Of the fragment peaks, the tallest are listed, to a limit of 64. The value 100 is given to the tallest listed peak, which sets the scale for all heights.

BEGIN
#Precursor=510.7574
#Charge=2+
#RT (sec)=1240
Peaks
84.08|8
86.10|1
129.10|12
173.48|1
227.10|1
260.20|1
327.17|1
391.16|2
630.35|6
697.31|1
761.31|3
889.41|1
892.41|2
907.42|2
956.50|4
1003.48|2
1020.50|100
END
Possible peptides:
- KM(+15.99)DPEGSKL (0.90)
Calculated monoisotopic mass: 1019.4957 Da | Backbone bonds with an ion: 4 of 8 | Source protein: Glyoxalase domain-containing protein 4 (GLOD4, Q9HC38) | Protein positions: 281-289
Matched peaks: 1020.50 precursor, 630.35 y6, 761.31 b7, 892.41 y8, 391.16 b3, 889.41 b8, 697.31 b7-CH4SO, 260.20 y2, 86.10 imm. L/I, 327.17 b3-CH4SO

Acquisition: Sample organism: Homo sapiens. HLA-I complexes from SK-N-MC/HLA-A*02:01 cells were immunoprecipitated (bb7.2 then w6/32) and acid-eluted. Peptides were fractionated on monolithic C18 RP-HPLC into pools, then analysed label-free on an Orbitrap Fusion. Recorded for this sample: run type: fraction series; strain: SK-N-MC expressing HLA-A*02:01; material: cells; health: Ewing sarcoma; treatment: untreated; extract: HLA class I peptides (bb7.2 immunoprecipitation); fraction: 2. Which protease was used? None; the peptides were measured undigested. Data acquired on Orbitrap Fusion.